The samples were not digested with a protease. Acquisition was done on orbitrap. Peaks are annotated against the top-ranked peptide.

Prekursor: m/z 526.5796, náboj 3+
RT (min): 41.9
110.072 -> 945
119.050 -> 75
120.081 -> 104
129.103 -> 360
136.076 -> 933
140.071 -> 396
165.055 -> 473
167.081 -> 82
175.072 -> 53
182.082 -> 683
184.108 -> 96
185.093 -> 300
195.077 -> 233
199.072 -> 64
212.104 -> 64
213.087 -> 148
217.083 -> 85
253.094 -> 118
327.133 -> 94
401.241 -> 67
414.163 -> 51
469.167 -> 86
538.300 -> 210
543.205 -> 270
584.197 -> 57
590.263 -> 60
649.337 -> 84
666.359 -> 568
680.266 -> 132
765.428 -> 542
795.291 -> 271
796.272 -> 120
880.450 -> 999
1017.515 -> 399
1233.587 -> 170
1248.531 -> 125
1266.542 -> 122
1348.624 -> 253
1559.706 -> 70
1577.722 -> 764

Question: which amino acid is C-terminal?
Tyrosine, written Y.

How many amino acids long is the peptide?
Number of residues: 13.

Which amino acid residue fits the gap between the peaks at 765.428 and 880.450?
gap=115.022; residue=aspartate (D); residue mass=115.027

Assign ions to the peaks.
{"110.072": "immonium H", "136.076": "immonium Y", "182.082": "y1", "199.072": "int TD-H2O", "212.104": "b2-H2O", "213.087": "b2-NH3", "217.083": "int TD", "253.094": "int HD", "327.133": "b3-H2O", "414.163": "b4-H2O", "469.167": "int DSEH", "538.300": "y4", "543.205": "b5-H2O", "590.263": "b10-NH3²⁺", "649.337": "y5-NH3", "666.359": "y5", "680.266": "b6-H2O", "765.428": "y6", "795.291": "b7-H2O", "796.272": "b7-NH3", "880.450": "y7", "1017.515": "y8", "1233.587": "y10", "1266.542": "b11-NH3", "1348.624": "y11", "1577.722": "precursor"}

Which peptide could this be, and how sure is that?
QTDSEHDVQRSLY, probability 0.99

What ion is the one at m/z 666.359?
m/z 666.359 corresponds to y5, i.e. the last 5 residues (QRSLY), charge 1+.

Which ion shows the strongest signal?
m/z 880.450: y7, the last 7 residues (DVQRSLY), charge 1+.